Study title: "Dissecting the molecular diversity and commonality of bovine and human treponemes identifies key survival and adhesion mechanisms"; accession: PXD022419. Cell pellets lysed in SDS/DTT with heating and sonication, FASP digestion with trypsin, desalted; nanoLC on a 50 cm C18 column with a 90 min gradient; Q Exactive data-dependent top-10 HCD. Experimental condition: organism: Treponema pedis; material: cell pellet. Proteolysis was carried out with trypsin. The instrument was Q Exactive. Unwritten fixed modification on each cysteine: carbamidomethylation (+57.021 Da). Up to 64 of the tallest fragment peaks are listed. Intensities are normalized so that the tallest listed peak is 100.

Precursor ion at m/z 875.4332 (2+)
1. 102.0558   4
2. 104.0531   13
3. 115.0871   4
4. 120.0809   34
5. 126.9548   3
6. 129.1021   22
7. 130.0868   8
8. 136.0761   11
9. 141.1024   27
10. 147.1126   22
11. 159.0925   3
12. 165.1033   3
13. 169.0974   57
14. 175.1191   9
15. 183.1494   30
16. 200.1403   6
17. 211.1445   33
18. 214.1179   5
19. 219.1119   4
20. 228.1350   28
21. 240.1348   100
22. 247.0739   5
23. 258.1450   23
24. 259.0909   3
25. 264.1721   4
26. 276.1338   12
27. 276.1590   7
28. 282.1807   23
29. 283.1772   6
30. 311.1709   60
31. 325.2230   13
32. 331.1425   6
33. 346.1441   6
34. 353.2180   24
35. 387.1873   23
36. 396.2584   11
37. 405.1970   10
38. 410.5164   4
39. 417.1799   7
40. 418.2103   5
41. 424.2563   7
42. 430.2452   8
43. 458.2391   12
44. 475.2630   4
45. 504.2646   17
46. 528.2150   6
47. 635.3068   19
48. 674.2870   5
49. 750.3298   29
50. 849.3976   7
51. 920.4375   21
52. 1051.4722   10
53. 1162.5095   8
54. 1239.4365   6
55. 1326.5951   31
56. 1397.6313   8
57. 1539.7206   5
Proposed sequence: LPAAAFQMAVDMVEEK
Conf.: secure, 99%
Mods: none; Elemental formula: C77H124N18O24S2; Error: +2.4 ppm; Backbone bonds with an ion: 13 of 15; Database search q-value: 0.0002; Protein match: Pyruvate, phosphate dikinase (ppdK, S6A7V9)
Matched peaks: {"y1": 147.1126, "y2": 276.1590, "y3": 405.1970, "y4": 504.2646, "y5": 635.3068, "y6": 750.3298, "y7": 849.3976, "y8": 920.4375, "y9": 1051.4722, "y11": 1326.5951, "y12": 1397.6313, "y14": 1539.7206, "b2": 211.1445, "b3": 282.1807, "b4": 353.2180, "b5": 424.2563, "y1-H2O": 129.1021, "y1-NH3": 130.0868, "y2-H2O": 258.1450, "y3-H2O": 387.1873, "y10-NH3": 1162.5095, "b3-H2O": 264.1721, "a2": 183.1494, "a4": 325.2230, "a5": 396.2584, "int PA-CO": 141.1024, "int PA": 169.0974, "int AAA": 214.1179, "int AF": 219.1119, "int PAA": 240.1348, "int DM": 247.0739, "int EE": 259.0909, "int FQ": 276.1338, "int PAAA": 311.1709, "int QMA": 331.1425, "int VDM": 346.1441, "int MAVD": 417.1799, "int AAFQ": 418.2103, "int PAAAF": 458.2391, "imm E": 102.0558, "imm M": 104.0531, "imm F": 120.0809}